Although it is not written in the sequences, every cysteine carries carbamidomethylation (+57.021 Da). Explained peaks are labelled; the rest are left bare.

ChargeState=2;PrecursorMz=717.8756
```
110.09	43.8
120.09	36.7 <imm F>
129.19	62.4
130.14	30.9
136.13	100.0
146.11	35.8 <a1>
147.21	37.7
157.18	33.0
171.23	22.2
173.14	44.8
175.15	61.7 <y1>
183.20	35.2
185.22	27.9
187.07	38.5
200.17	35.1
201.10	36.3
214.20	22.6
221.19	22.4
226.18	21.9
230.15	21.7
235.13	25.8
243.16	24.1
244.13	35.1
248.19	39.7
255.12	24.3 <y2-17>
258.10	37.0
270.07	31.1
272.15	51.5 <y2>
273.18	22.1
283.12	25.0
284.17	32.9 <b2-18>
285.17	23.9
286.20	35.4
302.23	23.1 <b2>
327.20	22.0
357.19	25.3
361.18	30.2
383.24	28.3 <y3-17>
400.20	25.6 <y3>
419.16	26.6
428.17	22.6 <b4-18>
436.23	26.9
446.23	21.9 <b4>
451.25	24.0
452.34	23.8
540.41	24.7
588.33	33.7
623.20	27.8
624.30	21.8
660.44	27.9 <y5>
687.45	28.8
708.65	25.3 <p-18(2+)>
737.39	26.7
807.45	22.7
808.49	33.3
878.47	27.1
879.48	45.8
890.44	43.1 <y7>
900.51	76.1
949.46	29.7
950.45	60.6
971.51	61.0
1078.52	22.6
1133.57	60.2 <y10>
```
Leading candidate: (ac)-MQGSVTEFLKPR
Certainty: 0.99
Share of listed intensity explained: 24%
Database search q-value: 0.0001
Precursor neutral mass: 1433.737 Da

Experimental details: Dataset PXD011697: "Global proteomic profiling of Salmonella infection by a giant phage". Sample organism: Salmonella phage SPN3US. Experimental condition: material: cells; medium: M9CA medium with glucose. Proteolysis: trypsin. The peptides were measured on Orbitrap Fusion Lumos. MS2 resolution: low (0.5 m/z tolerance).